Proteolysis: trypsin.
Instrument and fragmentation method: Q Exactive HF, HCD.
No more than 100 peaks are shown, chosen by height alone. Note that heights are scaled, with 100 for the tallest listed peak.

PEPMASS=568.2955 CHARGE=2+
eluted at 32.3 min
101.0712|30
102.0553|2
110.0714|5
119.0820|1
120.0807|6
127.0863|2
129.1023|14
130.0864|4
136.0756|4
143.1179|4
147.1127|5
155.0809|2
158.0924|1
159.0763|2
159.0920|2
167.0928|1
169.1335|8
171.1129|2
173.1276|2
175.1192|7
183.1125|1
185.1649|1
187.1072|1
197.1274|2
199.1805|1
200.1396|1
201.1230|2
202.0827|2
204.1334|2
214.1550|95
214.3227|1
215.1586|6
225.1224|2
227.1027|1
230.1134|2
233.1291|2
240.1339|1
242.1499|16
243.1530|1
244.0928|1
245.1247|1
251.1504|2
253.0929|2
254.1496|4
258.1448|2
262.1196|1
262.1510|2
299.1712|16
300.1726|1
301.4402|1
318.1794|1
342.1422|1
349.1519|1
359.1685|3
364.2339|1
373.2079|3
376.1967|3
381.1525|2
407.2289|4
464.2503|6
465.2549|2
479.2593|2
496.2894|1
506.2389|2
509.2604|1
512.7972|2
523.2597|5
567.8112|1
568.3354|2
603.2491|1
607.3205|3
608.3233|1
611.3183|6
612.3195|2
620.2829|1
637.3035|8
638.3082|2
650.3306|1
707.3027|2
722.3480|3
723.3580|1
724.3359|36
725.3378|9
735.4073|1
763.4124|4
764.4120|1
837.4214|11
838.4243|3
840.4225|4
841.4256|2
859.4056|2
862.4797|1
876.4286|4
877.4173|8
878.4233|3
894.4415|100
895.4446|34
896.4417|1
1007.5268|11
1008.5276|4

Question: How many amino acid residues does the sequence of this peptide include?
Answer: 10 residues.

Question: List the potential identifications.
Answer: [Carbamidomethyl]-ALGLSNFNSR [85%]

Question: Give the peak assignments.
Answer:
101.0712	a1
120.0807	imm(F)
143.1179	int(LG-CO)
158.0924	y1-NH3
171.1129	int(LG)
173.1276	int(LS-CO)
175.1192	y1
183.1125	int(LS-H2O)
201.1230	int(LS)
202.0827	int(SN)
214.1550	a2
215.1586	a2 iso1
240.1339	int(GLS-H2O)
242.1499	b2
243.1530	b2 iso1
245.1247	y2-NH3
258.1448	int(GLS)
262.1196	int(NF)
262.1510	y2
299.1712	b3
300.1726	b3 iso1
349.1519	int(SNF)
359.1685	y3-NH3
376.1967	y3
506.2389	y4-NH3
523.2597	y4
620.2829	y5-NH3
637.3035	y5
638.3082	y5 iso1
724.3359	y6
725.3378	y6 iso1
837.4214	y7
838.4243	y7 iso1
876.4286	y8-H2O
877.4173	y8-NH3
878.4233	y8-NH3 iso1
894.4415	y8
895.4446	y8 iso1
896.4417	y8 iso2
1007.5268	y9
1008.5276	y9 iso1

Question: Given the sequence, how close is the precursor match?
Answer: Error in ppm: -1.5 (calculated m/z 568.2964).

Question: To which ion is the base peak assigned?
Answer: m/z 894.4415, ion y8, the last 8 residues (GLSNFNSR), charge 1+.